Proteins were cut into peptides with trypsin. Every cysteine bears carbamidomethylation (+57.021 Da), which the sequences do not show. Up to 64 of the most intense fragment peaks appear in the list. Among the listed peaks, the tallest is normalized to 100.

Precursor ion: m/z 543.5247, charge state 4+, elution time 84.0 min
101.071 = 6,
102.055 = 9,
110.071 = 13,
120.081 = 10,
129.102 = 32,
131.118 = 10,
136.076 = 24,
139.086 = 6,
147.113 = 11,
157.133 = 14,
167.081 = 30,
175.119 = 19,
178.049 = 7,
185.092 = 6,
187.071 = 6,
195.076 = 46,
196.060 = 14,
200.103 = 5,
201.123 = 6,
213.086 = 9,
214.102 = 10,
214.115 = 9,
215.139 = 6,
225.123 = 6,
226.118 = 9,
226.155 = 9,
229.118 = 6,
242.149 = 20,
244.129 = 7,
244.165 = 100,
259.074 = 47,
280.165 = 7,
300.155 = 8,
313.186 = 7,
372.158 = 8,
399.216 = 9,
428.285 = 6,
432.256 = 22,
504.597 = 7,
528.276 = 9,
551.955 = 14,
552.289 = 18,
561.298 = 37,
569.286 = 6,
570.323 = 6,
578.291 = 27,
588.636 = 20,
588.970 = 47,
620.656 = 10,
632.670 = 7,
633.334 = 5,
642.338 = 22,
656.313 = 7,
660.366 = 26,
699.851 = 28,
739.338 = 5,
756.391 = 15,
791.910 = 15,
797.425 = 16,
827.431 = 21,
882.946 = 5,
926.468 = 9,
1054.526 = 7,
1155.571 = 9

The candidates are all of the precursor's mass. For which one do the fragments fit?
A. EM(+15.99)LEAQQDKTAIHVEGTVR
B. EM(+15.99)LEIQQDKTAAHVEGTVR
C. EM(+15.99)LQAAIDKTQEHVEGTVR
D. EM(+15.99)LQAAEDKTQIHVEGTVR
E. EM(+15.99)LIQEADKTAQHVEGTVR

The peptide is EM(+15.99)LQAAIDKTQEHVEGTVR (C).

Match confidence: 0.99
Ion assignments: 101.07 [imm Q] | 102.06 [a1] | 110.07 [imm H] | 175.12 [y1] | 187.07 [internal EG] | 200.10 [internal QA] | 201.12 [internal TV] | 213.09 [b2-CH4SO] | 229.12 [internal ID] | 242.15 [internal LQ] | 244.13 [internal DK] | 259.07 [b2-H2O] | 300.16 [internal AID] | 313.19 [internal LQA] | 372.16 [b3-H2O] | 399.22 [y7++] | 432.26 [y4] | 504.60 [y13+++] | 528.28 [y14+++] | 551.96 [y15+++] | 552.29 [y15+++ iso1] | 561.30 [y5] | 569.29 [y10-H2O++] | 578.29 [y10++] | 633.33 [y11-H2O++] | 642.34 [y11++] | 660.37 [y6] | 699.85 [y12++] | 756.39 [y13++] | 791.91 [y14++] | 797.43 [y7] | 827.43 [y15++] | 882.95 [y16-NH3++] | 926.47 [y8] | 1054.53 [y9] | 1155.57 [y10]